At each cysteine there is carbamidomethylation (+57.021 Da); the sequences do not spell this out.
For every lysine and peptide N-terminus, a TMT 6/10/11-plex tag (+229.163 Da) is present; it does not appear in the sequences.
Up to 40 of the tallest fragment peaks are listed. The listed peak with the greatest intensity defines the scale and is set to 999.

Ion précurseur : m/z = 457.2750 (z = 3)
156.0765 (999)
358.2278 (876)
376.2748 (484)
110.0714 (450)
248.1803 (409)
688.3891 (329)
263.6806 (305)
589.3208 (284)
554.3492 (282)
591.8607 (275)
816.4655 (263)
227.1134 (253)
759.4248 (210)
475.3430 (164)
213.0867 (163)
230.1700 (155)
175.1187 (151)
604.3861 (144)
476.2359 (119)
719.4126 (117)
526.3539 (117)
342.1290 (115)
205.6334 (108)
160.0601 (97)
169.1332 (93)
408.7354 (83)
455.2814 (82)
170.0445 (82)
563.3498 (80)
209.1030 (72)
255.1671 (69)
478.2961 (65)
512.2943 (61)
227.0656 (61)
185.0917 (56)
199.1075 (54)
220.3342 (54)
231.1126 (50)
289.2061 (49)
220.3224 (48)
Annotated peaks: tag ion (230.17); PDE internal (342.13); b1 (358.23); y1 (376.27); y5++ (408.74); b2 (455.28); y2 (475.34); a3 (526.35); b3 (554.35); y3 (604.39); y4 (719.41); y5 (816.47)
Shortlist:
* QPVPDEVK | very high
Molecular formula: C56[13C]8H106N12[15N]2O18
Precursor mass error: +1.0 ppm
Bonds covered: 7 of 7
Residues whose order the peaks leave open: none

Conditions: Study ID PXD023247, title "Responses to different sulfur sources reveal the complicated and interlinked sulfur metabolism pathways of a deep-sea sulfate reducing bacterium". The sample analysed here came from Oceanidesulfovibrio marinus. Sample conditions: run type: fraction series; strain: CS1; material: cells. The proteins underwent trypsin digestion. Which instrument and fragmentation? Q Exactive Plus and HCD.